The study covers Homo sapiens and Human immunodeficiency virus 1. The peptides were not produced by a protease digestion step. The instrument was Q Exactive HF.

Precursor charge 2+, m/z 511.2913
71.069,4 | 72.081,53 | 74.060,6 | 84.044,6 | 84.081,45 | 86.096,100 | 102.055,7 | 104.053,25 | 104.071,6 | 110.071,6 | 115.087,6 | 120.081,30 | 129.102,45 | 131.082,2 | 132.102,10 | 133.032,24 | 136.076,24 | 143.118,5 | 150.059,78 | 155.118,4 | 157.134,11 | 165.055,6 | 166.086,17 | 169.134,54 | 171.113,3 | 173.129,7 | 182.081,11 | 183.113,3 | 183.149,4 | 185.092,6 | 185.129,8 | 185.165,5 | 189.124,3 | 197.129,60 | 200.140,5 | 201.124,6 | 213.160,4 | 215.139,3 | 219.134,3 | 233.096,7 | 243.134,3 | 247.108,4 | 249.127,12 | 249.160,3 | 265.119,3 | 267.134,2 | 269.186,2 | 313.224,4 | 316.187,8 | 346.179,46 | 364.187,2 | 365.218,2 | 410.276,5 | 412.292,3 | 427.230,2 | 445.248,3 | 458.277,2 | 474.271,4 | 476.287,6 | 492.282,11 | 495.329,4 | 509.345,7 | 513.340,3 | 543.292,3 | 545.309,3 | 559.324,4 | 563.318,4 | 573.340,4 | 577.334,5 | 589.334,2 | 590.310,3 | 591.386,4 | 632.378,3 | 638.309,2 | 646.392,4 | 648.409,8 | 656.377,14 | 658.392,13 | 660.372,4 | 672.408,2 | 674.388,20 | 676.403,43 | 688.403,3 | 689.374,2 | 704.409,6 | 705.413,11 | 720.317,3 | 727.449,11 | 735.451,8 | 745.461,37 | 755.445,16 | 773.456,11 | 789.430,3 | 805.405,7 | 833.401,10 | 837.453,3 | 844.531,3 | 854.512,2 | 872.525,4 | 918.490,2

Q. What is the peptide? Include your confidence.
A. LAKYTVPVM
Confidence: near certain
Not ruled out: none close

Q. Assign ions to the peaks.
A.
| m/z | ion |
|---|---|
| 72.081 | Imm-V |
| 74.060 | Imm-T |
| 84.081 | Imm-K-NH3 |
| 86.096 | Imm-L/I |
| 104.053 | Imm-M |
| 136.076 | Imm-Y |
| 150.059 | y1 |
| 157.134 | a2 |
| 169.134 | internal VP-CO |
| 173.129 | internal TV-CO |
| 183.113 | internal TV-H2O |
| 185.129 | b2 |
| 197.129 | internal VP |
| 200.140 | internal AK |
| 201.124 | internal TV |
| 247.108 | internal YT-H2O |
| 249.127 | y2 |
| 265.119 | internal YT |
| 313.224 | b3 |
| 346.179 | y3 |
| 364.187 | internal YTV |
| 445.248 | y4 |
| 458.277 | b4-H2O |
| 476.287 | b4 |
| 492.282 | internal KYTV |
| 559.324 | b5-H2O |
| 577.334 | b5 |
| 648.409 | a6 |
| 658.392 | b6-H2O |
| 676.403 | b6 |
| 745.461 | a7 |
| 755.445 | b7-H2O |
| 773.456 | b7 |
| 837.453 | y7 |
| 844.531 | a8 |
| 854.512 | b8-H2O |
| 872.525 | b8 |